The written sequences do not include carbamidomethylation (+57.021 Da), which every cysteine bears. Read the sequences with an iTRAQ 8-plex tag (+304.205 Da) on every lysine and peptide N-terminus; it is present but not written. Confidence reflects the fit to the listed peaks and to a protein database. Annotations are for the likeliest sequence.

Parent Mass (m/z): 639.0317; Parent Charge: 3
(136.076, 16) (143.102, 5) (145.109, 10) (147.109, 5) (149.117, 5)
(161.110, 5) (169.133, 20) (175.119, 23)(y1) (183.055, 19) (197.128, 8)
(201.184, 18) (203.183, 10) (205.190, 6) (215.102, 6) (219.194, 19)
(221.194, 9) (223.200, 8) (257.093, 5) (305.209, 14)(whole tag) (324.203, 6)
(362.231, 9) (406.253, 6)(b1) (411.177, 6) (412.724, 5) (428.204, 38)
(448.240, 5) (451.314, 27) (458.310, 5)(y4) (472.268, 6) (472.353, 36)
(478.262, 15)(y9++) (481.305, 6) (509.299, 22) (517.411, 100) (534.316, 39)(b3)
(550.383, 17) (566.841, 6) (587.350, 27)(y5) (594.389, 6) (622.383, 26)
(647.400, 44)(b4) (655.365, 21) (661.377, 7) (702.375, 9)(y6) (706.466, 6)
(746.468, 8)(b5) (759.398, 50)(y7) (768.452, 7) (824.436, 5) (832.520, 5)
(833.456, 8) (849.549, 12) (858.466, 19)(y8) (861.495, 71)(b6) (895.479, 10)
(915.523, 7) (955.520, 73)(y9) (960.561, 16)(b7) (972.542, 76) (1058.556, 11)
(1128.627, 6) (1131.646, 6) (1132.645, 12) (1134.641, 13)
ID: TGAIVDVPVGN(+0.98)ELLGR, probability 0.99
Mods: deamidation on N11; Monoisotopic mass: 1914.0729 Da; Backbone bonds with an ion: 12 of 15; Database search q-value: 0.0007; Measured neutral mass: 1914.073 Da

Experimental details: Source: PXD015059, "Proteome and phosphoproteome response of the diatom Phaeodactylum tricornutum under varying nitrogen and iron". Sample from Phaeodactylum tricornutum. Digestion protease: trypsin. Tandem mass spectra were obtained on LTQ Orbitrap Velos.